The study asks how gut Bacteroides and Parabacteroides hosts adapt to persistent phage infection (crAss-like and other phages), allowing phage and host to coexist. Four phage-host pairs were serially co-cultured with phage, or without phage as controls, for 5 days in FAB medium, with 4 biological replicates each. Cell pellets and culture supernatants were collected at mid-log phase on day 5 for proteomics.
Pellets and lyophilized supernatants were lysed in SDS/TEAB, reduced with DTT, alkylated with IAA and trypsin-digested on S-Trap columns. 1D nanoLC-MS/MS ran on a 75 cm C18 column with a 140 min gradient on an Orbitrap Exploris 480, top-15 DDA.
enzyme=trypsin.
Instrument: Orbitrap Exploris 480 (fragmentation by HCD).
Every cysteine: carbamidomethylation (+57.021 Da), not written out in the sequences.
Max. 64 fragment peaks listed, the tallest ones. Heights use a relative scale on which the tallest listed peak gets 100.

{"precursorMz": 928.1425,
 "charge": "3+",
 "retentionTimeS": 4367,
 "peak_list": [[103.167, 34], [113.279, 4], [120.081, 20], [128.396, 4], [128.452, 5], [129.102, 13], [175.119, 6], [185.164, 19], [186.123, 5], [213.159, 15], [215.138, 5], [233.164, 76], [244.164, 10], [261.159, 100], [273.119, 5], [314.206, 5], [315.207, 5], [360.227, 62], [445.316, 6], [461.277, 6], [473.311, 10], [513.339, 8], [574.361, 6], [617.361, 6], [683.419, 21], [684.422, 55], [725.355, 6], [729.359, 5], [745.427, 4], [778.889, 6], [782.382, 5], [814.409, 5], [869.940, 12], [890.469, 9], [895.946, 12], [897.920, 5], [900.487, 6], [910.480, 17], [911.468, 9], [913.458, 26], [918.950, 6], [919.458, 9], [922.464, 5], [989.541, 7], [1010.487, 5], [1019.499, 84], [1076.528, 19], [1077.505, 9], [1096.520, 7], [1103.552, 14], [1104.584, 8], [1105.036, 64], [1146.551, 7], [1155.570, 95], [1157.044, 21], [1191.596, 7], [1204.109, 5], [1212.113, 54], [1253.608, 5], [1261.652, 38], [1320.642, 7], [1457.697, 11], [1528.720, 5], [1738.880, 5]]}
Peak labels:
m/z 244.164: y2 +PK
m/z 617.361: y6
m/z 890.469: y8 +CL
m/z 989.541: y9 +V
m/z 1104.584: y10 +D
m/z 1191.596: y11 +S
m/z 1320.642: y12 +E
m/z 1457.697: y13 +H
m/z 729.359: y13++
m/z 1528.720: y14 +A
m/z 1738.880: y16 +PL
m/z 869.940: y16++
m/z 913.458: y17++ +S
m/z 1019.499: y19++ +PD
m/z 1076.528: y20++ +N
m/z 1105.036: y21++ +G
m/z 1155.570: y22++ +T
m/z 1212.113: y23++ +I
m/z 1261.652: y24++ +V
m/z 261.159: b2 +FI
m/z 360.227: b3 +V
m/z 473.311: b4 +I
m/z 574.361: b5 +T
m/z 745.427: b7 +GN
m/z 129.102: y1-H2O
m/z 1010.487: y19-H2O++
m/z 1096.520: y21-NH3++
m/z 1146.551: y22-H2O++
m/z 233.164: a2
m/z 445.316: a4
m/z 922.464: prec-NH3+++
m/z 185.164: internal IV-CO
m/z 186.123: internal GK
m/z 213.159: internal IV
m/z 215.138: internal IT
m/z 273.119: internal TGN
m/z 314.206: internal VIT
m/z 120.081: Imm-F
Sequences that fit:
1. FIVITGNPDSPLAHESDVCLSTGKPK | 0.99
Modified residues: only the fixed ones | Formula: C122H196N32O40S | Matched intensity: 75% | Backbone bonds with an ion: 17 of 25 | Order taken from the database: F1-I2, P8-D9, P11-L12, C19-L20, S21-K24, P25-K26